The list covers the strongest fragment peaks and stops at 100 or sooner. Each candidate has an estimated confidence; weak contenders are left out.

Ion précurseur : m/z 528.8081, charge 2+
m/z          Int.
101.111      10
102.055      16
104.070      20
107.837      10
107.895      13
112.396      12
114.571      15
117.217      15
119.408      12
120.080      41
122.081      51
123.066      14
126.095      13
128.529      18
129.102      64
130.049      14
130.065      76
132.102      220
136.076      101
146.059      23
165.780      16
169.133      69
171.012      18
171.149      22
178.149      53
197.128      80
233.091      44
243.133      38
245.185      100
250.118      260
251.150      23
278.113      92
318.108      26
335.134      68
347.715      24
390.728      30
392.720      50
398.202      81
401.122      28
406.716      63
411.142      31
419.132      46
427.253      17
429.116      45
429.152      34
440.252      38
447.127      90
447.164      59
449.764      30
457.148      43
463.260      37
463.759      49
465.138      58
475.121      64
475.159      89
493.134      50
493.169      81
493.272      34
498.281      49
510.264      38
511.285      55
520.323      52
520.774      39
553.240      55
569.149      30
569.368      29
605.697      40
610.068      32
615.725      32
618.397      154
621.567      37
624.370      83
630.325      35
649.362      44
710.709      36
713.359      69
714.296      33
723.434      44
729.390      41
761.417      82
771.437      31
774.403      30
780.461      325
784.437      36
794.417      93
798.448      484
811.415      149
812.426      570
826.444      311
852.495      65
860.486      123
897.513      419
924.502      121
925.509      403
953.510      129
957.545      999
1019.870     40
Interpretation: VPVKDSWLL
Probability correct: 95%
Modified residues: none; Chemical formula: C51H81N11O13; Mass error: +0.1 ppm; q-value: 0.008; Source protein: RE1-silencing transcription factor (REST, Q13127); Location: 843-851; Species: Homo sapiens
Fragment annotation: y(1)+ at 132.102, a(2)+ at 169.133, b(2)+ at 197.128, y(2)+ at 245.185, b(7)-NH3++ at 398.202, b(7)++ at 406.716, int PVKD at 440.252, b(8)++ at 463.260, int PVKDSW at 713.359, y(6)+ at 761.417, a(7)+ at 784.437, b(7)-H2O+ at 794.417, b(7)+ at 812.426, y(7)+ at 860.486, a(8)+ at 897.513, b(8)+ at 925.509, y(8)+ at 957.545

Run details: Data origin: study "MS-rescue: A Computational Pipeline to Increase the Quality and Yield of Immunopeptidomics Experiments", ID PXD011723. Source organism: Homo sapiens. The workflow contained no protease digestion step. The instrument in this experiment was Orbitrap Fusion Lumos.